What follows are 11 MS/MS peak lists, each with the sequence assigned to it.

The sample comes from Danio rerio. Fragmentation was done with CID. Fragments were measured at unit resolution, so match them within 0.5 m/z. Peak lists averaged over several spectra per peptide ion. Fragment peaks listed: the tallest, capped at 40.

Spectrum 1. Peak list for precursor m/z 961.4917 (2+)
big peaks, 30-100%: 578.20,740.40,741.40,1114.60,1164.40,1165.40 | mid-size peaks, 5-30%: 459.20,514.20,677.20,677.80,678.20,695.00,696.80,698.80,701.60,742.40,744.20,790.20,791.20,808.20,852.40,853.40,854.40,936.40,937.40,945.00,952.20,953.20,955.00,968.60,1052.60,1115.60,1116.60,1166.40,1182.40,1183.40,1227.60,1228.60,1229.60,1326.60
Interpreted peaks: 459.20: y4; 740.40: y7; 853.40: y8; 1114.60: y10; 1227.60: y11; 1326.60: y12; 695.00: b6; 808.20: b7; 1182.40: b10; 578.20: b5-H2O; 677.20: b6-H2O; 790.20: b7-H2O; 1164.40: b10-H2O; 952.20: precursor-H2O 2+; 741.40: y7 isotope; 791.20: b7-H2O isotope; 854.40: y8 isotope; 1115.60: y10 isotope; 1165.40: b10-H2O isotope; 1183.40: b10 isotope; 1228.60: y11 isotope
Candidate: EM(ox)M(ox)GDVLFNIPALQLAK
ID confidence: 90%
Molecular formula: C85H140N20O26S2

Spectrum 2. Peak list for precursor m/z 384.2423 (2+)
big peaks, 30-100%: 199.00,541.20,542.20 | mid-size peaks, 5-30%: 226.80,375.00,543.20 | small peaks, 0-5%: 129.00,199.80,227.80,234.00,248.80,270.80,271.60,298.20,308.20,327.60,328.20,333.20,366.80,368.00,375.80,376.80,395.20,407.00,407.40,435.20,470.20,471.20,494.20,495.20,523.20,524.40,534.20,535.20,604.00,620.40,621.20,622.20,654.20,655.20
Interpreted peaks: 234.00: y2; 333.20: y3; 470.20: y4; 541.20: y5; 654.20: y6; 298.20: b3; 435.20: b4; 534.20: b5; 621.20: b6; 523.20: y5-H2O; 199.00: a2; 226.80: y4-H2O 2+ or b2; 471.20: y4 isotope; 542.20: y5 isotope
Candidate: LIAHVSK
ID confidence: 99%
Molecular formula: C35H62N10O9; Protein match: L-lactate dehydrogenase A chain (ldha, Q9PVK5)

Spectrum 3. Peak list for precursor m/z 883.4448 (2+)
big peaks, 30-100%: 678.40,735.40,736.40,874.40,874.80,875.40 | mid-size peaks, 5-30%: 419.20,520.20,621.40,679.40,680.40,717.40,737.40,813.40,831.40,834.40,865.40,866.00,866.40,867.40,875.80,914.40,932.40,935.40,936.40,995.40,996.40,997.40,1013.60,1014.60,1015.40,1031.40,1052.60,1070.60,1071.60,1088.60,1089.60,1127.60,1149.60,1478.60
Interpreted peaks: 419.20: y3; 520.20: y4; 621.40: y5; 678.40: y6; 735.40: y7; 834.40: y8; 935.40: y9; 1149.60: y11; 831.40: b8; 932.40: b9; 1031.40: b10; 1088.60: b11; 1478.60: b15; 717.40: y7-H2O; 813.40: b8-H2O; 914.40: b9-H2O; 1013.60: b10-H2O; 1070.60: b11-H2O; 1127.60: b12-H2O; 874.40: precursor-H2O 2+; 679.40: y6 isotope; 736.40: y7 isotope; 936.40: y9 isotope; 1014.60: b10-H2O isotope; 1071.60: b11-H2O isotope; 1089.60: b11 isotope
Candidate: AGEMVETLTVGGTTMIR
ID confidence: 99%
Molecular formula: C73H128N20O26S2; Protein match: Fatty acid-binding protein 10-A, liver basic (fabp10a, Q9I8L5)

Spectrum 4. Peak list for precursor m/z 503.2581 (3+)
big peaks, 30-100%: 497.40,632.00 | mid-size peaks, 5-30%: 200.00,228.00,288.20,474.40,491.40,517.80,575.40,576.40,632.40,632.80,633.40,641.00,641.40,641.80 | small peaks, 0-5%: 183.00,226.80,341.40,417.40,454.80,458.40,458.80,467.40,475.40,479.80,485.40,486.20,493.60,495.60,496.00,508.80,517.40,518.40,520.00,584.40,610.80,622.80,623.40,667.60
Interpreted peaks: 417.40: y3; 474.40: y4; 575.40: y5; 584.40: y11 2+; 641.00: y12 2+; 228.00: b2; 341.40: b3; 517.80: b10 2+; 632.00: y12-H2O 2+; 475.40: y4 isotope; 576.40: y5 isotope
Candidate: NILSSTTSETGELR
ID confidence: 99%
Molecular formula: C61H106N18O26

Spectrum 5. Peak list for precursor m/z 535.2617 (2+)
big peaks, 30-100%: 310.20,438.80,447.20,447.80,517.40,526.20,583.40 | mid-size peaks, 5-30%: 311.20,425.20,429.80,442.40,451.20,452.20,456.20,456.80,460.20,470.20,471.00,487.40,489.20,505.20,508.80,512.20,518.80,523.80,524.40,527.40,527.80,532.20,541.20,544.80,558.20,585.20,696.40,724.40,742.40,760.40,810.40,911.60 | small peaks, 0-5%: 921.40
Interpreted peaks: 310.20: y2; 425.20: y3; 512.20: y4; 583.40: y5; 696.40: y6; 810.40: y7; 911.60: y8; 456.20: y8 2+; 487.40: b5; 558.20: b6; 760.40: b8; 470.20: b5-NH3; 541.20: b6-NH3; 742.40: b8-H2O; 526.20: precursor-H2O 2+
Candidate: ASTNIASDYK
ID confidence: 99%
Molecular formula: C45H72N12O18

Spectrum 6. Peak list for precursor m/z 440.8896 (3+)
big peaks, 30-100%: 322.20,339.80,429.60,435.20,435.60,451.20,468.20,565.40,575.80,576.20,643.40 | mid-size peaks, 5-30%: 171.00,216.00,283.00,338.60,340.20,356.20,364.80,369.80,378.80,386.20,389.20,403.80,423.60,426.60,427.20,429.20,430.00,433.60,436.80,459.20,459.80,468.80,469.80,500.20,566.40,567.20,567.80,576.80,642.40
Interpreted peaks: 322.20: y2; 451.20: y3; 565.40: y4; 339.80: y5 2+; 403.80: y6 2+; 468.20: y7 2+; 575.80: y9 2+; 386.20: b4; 643.40: b6; 378.80: b7 2+; 500.20: b9 2+; 435.20: precursor-H2O 3+; 566.40: y4 isotope
Candidate: GISQEQLNEFR
ID confidence: 99%
Molecular formula: C56H89N17O20

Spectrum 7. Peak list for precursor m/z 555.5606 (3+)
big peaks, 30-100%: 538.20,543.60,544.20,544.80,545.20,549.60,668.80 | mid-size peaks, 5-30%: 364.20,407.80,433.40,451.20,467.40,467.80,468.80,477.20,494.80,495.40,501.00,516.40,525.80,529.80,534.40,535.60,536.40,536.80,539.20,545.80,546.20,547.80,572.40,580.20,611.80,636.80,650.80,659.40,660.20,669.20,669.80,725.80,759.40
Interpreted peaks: 433.40: y5; 580.20: y6; 451.20: y9 2+; 494.80: y10 2+; 538.20: y11 2+; 611.80: y12 2+; 668.80: y14 2+; 543.60: b12 2+; 659.40: b8-H2O; 549.60: precursor-H2O 3+
Candidate: GASLGGM(ox)SSSSM(ox)M(ox)GGGSR
ID confidence: 99%
Molecular formula: C60H105N21O28S3

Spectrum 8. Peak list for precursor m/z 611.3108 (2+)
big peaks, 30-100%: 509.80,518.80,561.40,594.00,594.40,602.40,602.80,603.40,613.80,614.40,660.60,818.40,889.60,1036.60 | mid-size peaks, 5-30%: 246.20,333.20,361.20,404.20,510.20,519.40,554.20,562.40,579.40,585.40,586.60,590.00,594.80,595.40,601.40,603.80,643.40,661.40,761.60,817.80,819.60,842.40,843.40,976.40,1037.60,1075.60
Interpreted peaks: 246.20: y2; 361.20: y3; 561.40: y5; 660.60: y6; 761.60: y7; 818.40: y8; 889.60: y9; 1036.60: y10; 518.80: y10 2+; 333.20: b3; 404.20: b4; 976.40: b10; 1075.60: b11; 843.40: b9-H2O; 643.40: b7-H2O or y6-NH3; 602.40: precursor-H2O 2+; 819.60: y8 isotope; 1037.60: y10 isotope
Candidate: GQM(ox)AGTVTVDVK
ID confidence: 99%
Molecular formula: C50H88N14O19S

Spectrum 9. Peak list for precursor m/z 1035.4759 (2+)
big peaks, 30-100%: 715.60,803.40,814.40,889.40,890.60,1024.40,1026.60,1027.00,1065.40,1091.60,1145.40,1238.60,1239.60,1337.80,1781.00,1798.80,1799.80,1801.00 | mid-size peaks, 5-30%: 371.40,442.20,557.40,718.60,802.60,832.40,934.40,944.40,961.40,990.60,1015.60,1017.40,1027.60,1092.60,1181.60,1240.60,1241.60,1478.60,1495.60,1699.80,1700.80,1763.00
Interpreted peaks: 371.40: y3; 442.20: y4; 557.40: y5; 715.60: y7; 802.60: y8; 889.40: y9; 990.60: y10; 1091.60: y11; 1238.60: y12; 1337.80: y13; 832.40: b8; 1181.60: b11; 1699.80: b17; 1798.80: b18; 814.40: b8-H2O; 961.40: b9-H2O; 1495.60: b15-H2O; 1026.60: precursor-H2O 2+; 1092.60: y11 isotope; 1239.60: y12 isotope; 1700.80: b17 isotope; 1799.80: b18 isotope
Candidate: ATDDAQMVFTTSSSADAVPR
ID confidence: 99%
Molecular formula: C85H136N24O34S

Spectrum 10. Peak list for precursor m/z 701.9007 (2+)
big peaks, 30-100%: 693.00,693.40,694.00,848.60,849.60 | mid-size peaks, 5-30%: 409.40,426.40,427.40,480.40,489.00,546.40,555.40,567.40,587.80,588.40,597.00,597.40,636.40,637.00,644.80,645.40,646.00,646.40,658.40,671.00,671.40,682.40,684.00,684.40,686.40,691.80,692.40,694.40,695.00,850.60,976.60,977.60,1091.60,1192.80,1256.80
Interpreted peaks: 409.40: y3; 480.40: y4; 567.40: y5; 848.60: y8; 1091.60: y10; 546.40: y10 2+; 1192.80: y11; 597.00: y11 2+; 645.40: y12 2+; 427.40: b4; 555.40: b5; 1256.80: b12; 489.00: y9 2+ or b10-H2O 2+; 976.60: y9 or b10-H2O; 693.00: precursor-H2O 2+; 849.60: y8 isotope
Candidate: LPTDKPLASAYVK
ID confidence: 99%
Molecular formula: C65H107N15O19

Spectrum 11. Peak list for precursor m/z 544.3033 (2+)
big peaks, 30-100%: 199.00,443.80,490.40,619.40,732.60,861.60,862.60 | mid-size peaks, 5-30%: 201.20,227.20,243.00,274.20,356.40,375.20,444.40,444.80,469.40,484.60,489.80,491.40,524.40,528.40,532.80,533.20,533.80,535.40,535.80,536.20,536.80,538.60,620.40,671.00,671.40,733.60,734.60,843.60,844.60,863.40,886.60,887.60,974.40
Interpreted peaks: 274.20: y2; 375.20: y3; 490.40: y4; 619.40: y5; 732.60: y6; 861.60: y7; 227.20: b2; 356.40: b3; 469.40: b4; 843.60: y7-H2O; 199.00: a2; 535.40: precursor-H2O 2+; 491.40: y4 isotope; 620.40: y5 isotope; 733.60: y6 isotope; 844.60: y7-H2O isotope; 862.60: y7 isotope
Candidate: LLELEDTVR
ID confidence: 99%
Molecular formula: C47H82N12O17